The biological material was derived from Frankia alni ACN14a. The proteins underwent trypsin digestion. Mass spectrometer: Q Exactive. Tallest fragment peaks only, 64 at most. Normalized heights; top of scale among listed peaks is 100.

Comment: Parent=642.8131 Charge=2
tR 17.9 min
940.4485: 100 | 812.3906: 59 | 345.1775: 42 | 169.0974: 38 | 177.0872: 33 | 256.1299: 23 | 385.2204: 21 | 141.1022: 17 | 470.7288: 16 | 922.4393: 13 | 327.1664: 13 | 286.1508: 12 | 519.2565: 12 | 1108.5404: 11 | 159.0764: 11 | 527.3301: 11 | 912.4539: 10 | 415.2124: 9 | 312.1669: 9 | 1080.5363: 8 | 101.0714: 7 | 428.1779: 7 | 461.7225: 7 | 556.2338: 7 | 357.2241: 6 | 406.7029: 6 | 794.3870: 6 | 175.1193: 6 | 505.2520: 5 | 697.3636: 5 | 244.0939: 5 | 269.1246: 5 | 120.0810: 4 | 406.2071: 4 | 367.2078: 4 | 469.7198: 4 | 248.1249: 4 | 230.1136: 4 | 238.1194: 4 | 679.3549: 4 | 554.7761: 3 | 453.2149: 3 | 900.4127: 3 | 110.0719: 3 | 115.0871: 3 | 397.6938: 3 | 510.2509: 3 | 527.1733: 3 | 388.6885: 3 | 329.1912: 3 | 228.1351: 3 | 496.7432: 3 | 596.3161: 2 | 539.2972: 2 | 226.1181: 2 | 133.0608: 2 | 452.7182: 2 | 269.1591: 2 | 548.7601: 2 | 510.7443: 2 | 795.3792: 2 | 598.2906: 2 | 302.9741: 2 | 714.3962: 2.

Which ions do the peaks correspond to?
177.0872 [y2 +SA] | 248.1249 [y3 +A] | 345.1775 [y4 +P] | 900.4127 [y10] | 286.1508 [b2 +ER] | 385.2204 [b3 +V] | 539.2972 [b5 +PG] | 596.3161 [b6 +G] | 697.3636 [b7 +T] | 812.3906 [b8 +D] | 406.7029 [b8(2+)] | 940.4485 [b9 +Q] | 470.7288 [b9(2+)] | 519.2565 [b10(2+) +P] | 1108.5404 [b11 +A] | 554.7761 [b11(2+)] | 598.2906 [b12(2+) +S] | 159.0764 [y2-H2O] | 230.1136 [y3-H2O] | 327.1664 [y4-H2O] | 269.1246 [b2-NH3] | 367.2078 [b3-H2O] | 679.3549 [b7-H2O] | 794.3870 [b8-H2O] | 397.6938 [b8-H2O(2+)] | 922.4393 [b9-H2O] | 461.7225 [b9-H2O(2+)] | 510.2509 [b10-H2O(2+)] | 510.7443 [b10-NH3(2+)] | 357.2241 [a3] | 912.4539 [a9] | 141.1022 [int(PA-CO)] | 169.0974 [int(PA)] | 226.1181 [int(QP)] | 238.1194 [int(PAS-H2O)] | 244.0939 [int(DQ)] | 256.1299 [int(PAS)] | 428.1779 [int(PGGTD)] | 556.2338 [int(PGGTDQ)] | 101.0714 [imm Q]

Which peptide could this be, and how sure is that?
ERVPGGTDQPASA
ID confidence: high, 99%

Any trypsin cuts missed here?
The missed-cleavage count is 1, with no cut after R2.

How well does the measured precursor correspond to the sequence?
Since the calculated m/z is 642.8126, the error works out to +0.8 ppm.